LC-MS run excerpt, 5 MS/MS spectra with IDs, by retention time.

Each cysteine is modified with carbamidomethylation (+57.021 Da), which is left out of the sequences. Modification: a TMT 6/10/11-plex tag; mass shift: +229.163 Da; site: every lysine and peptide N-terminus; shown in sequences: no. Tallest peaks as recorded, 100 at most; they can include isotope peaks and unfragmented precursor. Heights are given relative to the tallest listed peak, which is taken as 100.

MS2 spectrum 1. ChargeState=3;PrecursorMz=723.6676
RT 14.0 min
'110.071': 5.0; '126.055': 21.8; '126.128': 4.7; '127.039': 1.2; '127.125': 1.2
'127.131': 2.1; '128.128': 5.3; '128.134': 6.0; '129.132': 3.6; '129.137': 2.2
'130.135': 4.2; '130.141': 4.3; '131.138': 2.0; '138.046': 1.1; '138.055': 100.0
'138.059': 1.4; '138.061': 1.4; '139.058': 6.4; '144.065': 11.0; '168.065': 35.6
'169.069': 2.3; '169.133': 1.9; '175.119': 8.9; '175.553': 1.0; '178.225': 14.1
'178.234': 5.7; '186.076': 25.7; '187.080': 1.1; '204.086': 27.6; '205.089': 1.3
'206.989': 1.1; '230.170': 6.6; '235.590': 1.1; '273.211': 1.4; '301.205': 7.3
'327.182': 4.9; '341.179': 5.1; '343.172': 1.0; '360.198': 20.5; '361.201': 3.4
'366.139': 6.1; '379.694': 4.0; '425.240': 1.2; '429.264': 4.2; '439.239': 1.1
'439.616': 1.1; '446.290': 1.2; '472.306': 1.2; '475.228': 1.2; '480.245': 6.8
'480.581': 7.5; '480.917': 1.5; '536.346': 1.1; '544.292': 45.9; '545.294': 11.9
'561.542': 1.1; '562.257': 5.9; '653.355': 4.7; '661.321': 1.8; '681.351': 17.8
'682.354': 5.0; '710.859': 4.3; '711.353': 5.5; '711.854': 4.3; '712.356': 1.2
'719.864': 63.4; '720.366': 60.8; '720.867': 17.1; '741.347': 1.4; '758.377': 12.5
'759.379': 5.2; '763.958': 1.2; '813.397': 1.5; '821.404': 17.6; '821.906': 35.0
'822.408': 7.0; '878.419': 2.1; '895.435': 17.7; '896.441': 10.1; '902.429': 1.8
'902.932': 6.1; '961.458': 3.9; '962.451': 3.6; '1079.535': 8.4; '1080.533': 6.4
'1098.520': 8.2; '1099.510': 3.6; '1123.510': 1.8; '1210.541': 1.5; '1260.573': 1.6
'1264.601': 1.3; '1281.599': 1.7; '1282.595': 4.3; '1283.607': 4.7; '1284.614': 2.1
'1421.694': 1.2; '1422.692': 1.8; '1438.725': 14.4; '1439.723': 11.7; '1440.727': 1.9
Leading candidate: AQDHPVS[Glycan:O-HexNAc2Hex2]DANR
Match confidence: 90%
Bond coverage: 9 of 10
Fragment matches: 110.07 -> imm H, 126.13 -> tag reporter, 127.13 -> tag reporter, 127.13 -> tag reporter, 128.13 -> tag reporter, 128.13 -> tag reporter, 129.13 -> tag reporter, 129.14 -> tag reporter, 130.14 -> tag reporter, 130.14 -> tag reporter, 131.14 -> tag reporter, 138.06 -> ox HexNAc fragment, 139.06 -> ox HexNAc fragment M+1, 144.07 -> ox HexNAc fragment, 168.07 -> ox HexNAc-2H2O, 169.07 -> ox HexNAc-2H2O M+1, 175.12 -> y1, 186.08 -> ox HexNAc-H2O, 187.08 -> ox HexNAc-H2O M+1, 204.09 -> ox HexNAc, 205.09 -> ox HexNAc M+1, 230.17 -> intact tag, 273.21 -> a1, 301.21 -> b1, 341.18 -> b4 2+, 360.20 -> y3, 361.20 -> y3 M+1, 366.14 -> ox HexHexNAc, 379.69 -> y7 2+, 429.26 -> b2, 439.24 -> b6 2+, 475.23 -> y4, 480.25 -> Y0 3+, 480.58 -> Y0 3+ M+1, 480.92 -> Y0 3+ M+2, 544.29 -> b3, 545.29 -> b3 M+1, 562.26 -> y5, 653.36 -> a4, 661.32 -> y6, 681.35 -> b4, 682.35 -> b4 M+1, 719.86 -> Y0 2+, 720.37 -> Y0 2+ M+1, 720.87 -> Y0 2+ M+2, 741.35 -> y7-NH3, 758.38 -> y7, 759.38 -> y7 M+1, 821.40 -> Y1 2+, 878.42 -> y8-NH3, 895.44 -> y8, 896.44 -> y8 M+1, 1079.54 -> b8, 1080.53 -> b8 M+1, 1264.60 -> b10, 1438.73 -> Y0, 1439.72 -> Y0 M+1, 1440.73 -> Y0 M+2

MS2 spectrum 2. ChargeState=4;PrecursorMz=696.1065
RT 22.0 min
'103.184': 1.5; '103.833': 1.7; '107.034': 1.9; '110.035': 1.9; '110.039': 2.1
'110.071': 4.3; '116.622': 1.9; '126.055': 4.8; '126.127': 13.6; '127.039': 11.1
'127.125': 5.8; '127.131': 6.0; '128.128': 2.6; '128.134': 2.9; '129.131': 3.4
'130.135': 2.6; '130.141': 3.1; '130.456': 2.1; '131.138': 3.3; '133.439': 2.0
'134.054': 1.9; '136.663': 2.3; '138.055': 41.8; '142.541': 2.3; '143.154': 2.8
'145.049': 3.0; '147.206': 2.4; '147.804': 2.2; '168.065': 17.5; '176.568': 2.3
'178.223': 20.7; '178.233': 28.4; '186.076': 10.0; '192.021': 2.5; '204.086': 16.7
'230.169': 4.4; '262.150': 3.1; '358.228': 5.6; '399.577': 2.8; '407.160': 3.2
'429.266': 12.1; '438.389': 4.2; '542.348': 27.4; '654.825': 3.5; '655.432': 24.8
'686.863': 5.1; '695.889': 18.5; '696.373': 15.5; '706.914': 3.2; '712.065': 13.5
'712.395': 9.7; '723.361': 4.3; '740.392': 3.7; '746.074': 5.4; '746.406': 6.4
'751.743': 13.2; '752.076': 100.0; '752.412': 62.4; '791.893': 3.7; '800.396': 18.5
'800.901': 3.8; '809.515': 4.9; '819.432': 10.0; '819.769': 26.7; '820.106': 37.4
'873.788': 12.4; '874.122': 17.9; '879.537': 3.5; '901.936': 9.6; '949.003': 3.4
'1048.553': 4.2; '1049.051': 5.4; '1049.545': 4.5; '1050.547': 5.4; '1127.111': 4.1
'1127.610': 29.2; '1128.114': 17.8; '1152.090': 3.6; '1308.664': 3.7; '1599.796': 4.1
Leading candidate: QALLPGHGEGKN[Glycan:HexNAc2Hex2]ESR
Match confidence: 90%
Bond coverage: 6 of 14
Fragment matches: 110.07 -> imm H, 126.13 -> tag reporter, 127.13 -> tag reporter, 127.13 -> tag reporter, 128.13 -> tag reporter, 128.13 -> tag reporter, 129.13 -> tag reporter, 130.14 -> tag reporter, 130.14 -> tag reporter, 131.14 -> tag reporter, 138.06 -> ox HexNAc fragment, 168.07 -> ox HexNAc-2H2O, 186.08 -> ox HexNAc-H2O, 204.09 -> ox HexNAc, 230.17 -> intact tag, 262.15 -> y2, 358.23 -> b1, 429.27 -> b2, 542.35 -> b3, 655.43 -> b4, 752.08 -> Y1 3+, 752.41 -> Y1 3+ M+1, 819.77 -> Y2 3+, 820.11 -> Y2 3+ M+1, 873.79 -> Y3 3+, 874.12 -> Y3 3+ M+1, 1048.55 -> y7, 1127.61 -> Y1 2+, 1128.11 -> Y1 2+ M+1

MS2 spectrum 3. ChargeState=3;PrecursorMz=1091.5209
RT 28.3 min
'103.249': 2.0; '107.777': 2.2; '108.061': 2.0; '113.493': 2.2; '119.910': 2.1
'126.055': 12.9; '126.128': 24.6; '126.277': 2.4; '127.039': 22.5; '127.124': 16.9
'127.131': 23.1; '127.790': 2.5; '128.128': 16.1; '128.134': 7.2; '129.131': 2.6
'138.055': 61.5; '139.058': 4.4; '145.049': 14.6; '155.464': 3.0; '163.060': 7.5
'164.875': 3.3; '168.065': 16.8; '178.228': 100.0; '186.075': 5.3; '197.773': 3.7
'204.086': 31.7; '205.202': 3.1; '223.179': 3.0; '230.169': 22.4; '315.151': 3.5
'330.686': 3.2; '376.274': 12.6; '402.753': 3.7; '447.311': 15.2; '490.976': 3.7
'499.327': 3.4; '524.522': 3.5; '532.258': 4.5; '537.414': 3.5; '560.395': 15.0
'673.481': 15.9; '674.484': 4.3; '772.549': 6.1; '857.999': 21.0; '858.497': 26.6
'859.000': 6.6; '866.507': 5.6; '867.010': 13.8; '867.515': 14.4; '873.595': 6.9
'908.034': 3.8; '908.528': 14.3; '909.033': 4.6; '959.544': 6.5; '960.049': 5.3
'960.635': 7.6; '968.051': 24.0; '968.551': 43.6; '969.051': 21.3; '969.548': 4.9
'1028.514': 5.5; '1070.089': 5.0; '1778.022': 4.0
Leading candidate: YQN[Glycan:HexNAc2Hex7]HSTVIIAK
Match confidence: 90%
Bond coverage: 7 of 10
Fragment matches: 126.13 -> tag reporter, 127.12 -> tag reporter, 127.13 -> tag reporter, 128.13 -> tag reporter, 128.13 -> tag reporter, 129.13 -> tag reporter, 138.06 -> ox HexNAc fragment, 139.06 -> ox HexNAc fragment M+1, 168.07 -> ox HexNAc-2H2O, 186.08 -> ox HexNAc-H2O, 204.09 -> ox HexNAc, 230.17 -> intact tag, 376.27 -> y1, 447.31 -> y2, 560.40 -> y3, 673.48 -> y4, 674.48 -> y4 M+1, 772.55 -> y5, 866.51 -> Y0 2+, 873.60 -> y6, 960.64 -> y7, 968.05 -> Y1 2+, 968.55 -> Y1 2+ M+1, 969.05 -> Y1 2+ M+2, 969.55 -> Y1 2+ M+3

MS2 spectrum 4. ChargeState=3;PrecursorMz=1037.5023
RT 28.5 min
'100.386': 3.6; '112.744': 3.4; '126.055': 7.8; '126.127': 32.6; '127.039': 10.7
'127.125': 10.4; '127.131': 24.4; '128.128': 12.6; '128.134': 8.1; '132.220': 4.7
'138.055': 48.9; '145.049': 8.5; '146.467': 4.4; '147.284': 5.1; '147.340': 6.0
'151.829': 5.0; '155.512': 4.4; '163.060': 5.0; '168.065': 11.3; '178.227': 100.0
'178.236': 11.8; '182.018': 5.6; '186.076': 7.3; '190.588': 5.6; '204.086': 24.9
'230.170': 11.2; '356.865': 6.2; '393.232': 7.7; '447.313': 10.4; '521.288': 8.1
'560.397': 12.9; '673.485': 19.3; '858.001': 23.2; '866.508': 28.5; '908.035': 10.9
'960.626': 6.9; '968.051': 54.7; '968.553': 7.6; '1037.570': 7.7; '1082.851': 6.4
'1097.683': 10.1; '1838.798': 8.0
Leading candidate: YQN[Glycan:HexNAc2Hex6]HSTVIIAK
Match confidence: 90%
Bond coverage: 7 of 10
Fragment matches: 126.13 -> tag reporter, 127.13 -> tag reporter, 127.13 -> tag reporter, 128.13 -> tag reporter, 128.13 -> tag reporter, 138.06 -> ox HexNAc fragment, 168.07 -> ox HexNAc-2H2O, 186.08 -> ox HexNAc-H2O, 204.09 -> ox HexNAc, 230.17 -> intact tag, 393.23 -> b1, 447.31 -> y2, 521.29 -> b2, 560.40 -> y3, 673.49 -> y4, 866.51 -> Y0 2+, 960.63 -> y7, 968.05 -> Y1 2+, 968.55 -> Y1 2+ M+1, 1097.68 -> y8

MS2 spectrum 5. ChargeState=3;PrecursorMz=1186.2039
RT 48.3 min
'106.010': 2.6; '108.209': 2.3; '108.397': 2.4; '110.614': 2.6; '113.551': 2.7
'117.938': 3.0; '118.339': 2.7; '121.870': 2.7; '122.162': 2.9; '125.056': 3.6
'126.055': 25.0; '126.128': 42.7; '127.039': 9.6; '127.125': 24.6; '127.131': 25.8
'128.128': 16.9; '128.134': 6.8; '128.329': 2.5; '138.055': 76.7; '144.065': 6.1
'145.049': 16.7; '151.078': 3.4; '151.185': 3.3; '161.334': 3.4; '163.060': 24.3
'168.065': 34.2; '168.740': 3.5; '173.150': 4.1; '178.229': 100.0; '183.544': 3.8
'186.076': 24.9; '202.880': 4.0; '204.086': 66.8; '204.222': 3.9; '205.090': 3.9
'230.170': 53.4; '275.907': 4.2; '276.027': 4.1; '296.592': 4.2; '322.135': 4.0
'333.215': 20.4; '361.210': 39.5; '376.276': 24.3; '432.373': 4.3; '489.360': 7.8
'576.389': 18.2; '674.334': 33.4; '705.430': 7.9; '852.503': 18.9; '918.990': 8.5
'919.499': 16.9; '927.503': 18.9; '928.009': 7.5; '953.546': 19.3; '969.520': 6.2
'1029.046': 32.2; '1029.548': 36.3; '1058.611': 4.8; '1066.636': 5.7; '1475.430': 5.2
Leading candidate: MPTDN[Glycan:HexNAc2Hex8]ITFESLK
Match confidence: 90%
Bond coverage: 9 of 11
Fragment matches: 126.13 -> tag reporter, 127.13 -> tag reporter, 127.13 -> tag reporter, 128.13 -> tag reporter, 128.13 -> tag reporter, 138.06 -> ox HexNAc fragment, 144.07 -> ox HexNAc fragment, 168.07 -> ox HexNAc-2H2O, 186.08 -> ox HexNAc-H2O, 204.09 -> ox HexNAc, 205.09 -> ox HexNAc M+1, 230.17 -> intact tag, 333.22 -> a1, 361.21 -> b1, 376.28 -> y1, 489.36 -> y2, 576.39 -> y3, 674.33 -> b4, 705.43 -> y4, 852.50 -> y5, 927.50 -> Y0 2+, 928.01 -> Y0 2+ M+1, 953.55 -> y6, 1029.05 -> Y1 2+, 1029.55 -> Y1 2+ M+1, 1066.64 -> y7

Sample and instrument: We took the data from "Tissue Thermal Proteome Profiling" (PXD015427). The biological source of the sample is Rattus norvegicus. Thermal proteome profiling is applied to tissues from animals dosed with the histone deacetylase inhibitor panobinostat, and to whole blood, to map proteome-wide thermal stability and organ-specific target and off-target engagement. Samples heated across a temperature range are multiplexed with TMT10 labels, so each run holds several temperature points. Heated tissue or blood lysates processed with modified SP3, trypsin digestion, TMT10 labelling; shotgun LC-MS/MS on Q Exactive and Orbitrap Fusion Lumos. Protein digestion was performed with trypsin. Fragmentation = HCD.